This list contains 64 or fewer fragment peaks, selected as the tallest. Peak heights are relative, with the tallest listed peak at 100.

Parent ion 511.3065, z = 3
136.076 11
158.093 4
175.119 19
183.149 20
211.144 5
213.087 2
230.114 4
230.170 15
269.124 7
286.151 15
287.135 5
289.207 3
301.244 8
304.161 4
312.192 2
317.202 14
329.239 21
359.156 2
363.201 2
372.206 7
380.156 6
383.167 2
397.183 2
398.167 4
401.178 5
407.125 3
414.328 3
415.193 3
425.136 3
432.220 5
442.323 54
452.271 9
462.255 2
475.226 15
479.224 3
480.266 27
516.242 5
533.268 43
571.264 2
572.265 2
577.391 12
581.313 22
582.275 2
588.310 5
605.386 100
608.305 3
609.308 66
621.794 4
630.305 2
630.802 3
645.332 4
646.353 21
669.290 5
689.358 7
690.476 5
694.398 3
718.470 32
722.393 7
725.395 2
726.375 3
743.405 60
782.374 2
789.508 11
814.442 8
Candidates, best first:
* [TMT6plex]-VLYIAPITQER (0.99)
Chemical formula: C68[13C]4H119N16[15N]O19
Theoretical neutral mass: 1530.8973 Da
Backbone bonds with an ion: 10 of 10
Protein match: Tripeptidyl-peptidase 2 (TppII, Q9V6K1)
Organism: Drosophila melanogaster
Neutral mass: 1530.898 Da
Residues whose order the peaks leave open: none
Explained peaks:
175.119	y1 +R
304.161	y2 +E
432.220	y3 +Q
533.268	y4 +T
646.353	y5 +I
743.405	y6 +P
372.206	y6^2
814.442	y7 +A
329.239	b1 +[TMT6plex]-V
442.323	b2 +L
605.386	b3 +Y
718.470	b4 +I
789.508	b5 +A
158.093	y1-NH3
286.151	y2-H2O
287.135	y2-NH3
415.193	y3-NH3
516.242	y4-NH3
725.395	y6-H2O
726.375	y6-NH3
363.201	y6-H2O^2
301.244	a1
414.328	a2
577.391	a3
690.476	a4
183.149	int(PI-CO)
211.144	int(PI)
230.114	int(TQ)
312.192	int(PIT)
359.156	int(TQE)
136.076	immonium Y
230.170	tag ion

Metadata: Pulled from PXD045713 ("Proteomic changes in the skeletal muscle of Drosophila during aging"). In terms of species, the sample is from Drosophila melanogaster. Recorded for this sample: run type: fraction series; strain: w1118; material: thorax (skeletal muscle), male; mixed conditions: age 1 week and 8 weeks; fraction: 11. Digestion enzyme: trypsin. Acquired on Orbitrap Fusion with HCD.